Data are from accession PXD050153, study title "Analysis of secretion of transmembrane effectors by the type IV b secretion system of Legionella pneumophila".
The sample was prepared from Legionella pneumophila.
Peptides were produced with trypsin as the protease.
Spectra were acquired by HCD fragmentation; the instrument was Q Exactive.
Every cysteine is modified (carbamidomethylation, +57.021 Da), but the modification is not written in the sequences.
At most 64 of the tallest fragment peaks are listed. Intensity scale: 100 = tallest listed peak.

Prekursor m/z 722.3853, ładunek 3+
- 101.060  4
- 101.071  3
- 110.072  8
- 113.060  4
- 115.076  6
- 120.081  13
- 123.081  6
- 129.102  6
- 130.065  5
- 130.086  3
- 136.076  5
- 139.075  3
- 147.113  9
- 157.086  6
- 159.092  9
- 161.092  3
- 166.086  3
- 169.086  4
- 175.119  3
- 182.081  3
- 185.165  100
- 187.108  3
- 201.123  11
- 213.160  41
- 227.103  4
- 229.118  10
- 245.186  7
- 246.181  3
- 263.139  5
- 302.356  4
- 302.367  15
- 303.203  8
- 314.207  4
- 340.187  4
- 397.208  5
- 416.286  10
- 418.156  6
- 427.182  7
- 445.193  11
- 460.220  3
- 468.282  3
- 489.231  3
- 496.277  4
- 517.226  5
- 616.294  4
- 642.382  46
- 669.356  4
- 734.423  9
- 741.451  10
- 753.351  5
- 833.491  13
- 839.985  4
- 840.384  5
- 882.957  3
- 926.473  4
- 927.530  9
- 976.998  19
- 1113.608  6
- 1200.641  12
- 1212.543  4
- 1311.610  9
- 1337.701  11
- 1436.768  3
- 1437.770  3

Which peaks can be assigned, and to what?
y1 147.113; y2 246.181; y3 303.203; y4 416.286; y6 642.382; y7 741.451; y8 927.530; y9 1113.608; y10 1200.641; y11 1337.701; y11 2+ 669.356; y12 1436.768; y15 2+ 882.957; y16 2+ 926.473; y17 2+ 976.998; b2 213.160; b3 314.207; y1-H2O 129.102; y1-NH3 130.086; a2 185.165; int(VT) 201.123; int(PE) 227.103; int(PEL) 340.187; int(PELG) 397.208; int(TSND) 418.156; int(PELGV) 496.277; imm H 110.072; imm W 159.092; y12 isotope 1437.770

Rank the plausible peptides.
LVTSNDVVHSWWVPELGVK
Match probability: 99%

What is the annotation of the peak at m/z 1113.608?
The ion y9 gives the peak at m/z 1113.608; it corresponds to the last 9 residues (WWVPELGVK), charge 1+.

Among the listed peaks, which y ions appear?
y1, y2, y3, y4, y6, y7, y8, y9, y10, y11, y12, y15, y16 and y17.

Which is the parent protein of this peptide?
Cytochrome c oxidase subunit 2 (coxB, A0A2S6EUF6), residues 187 to 205; the same sequence is also encoded elsewhere (other genes: 1).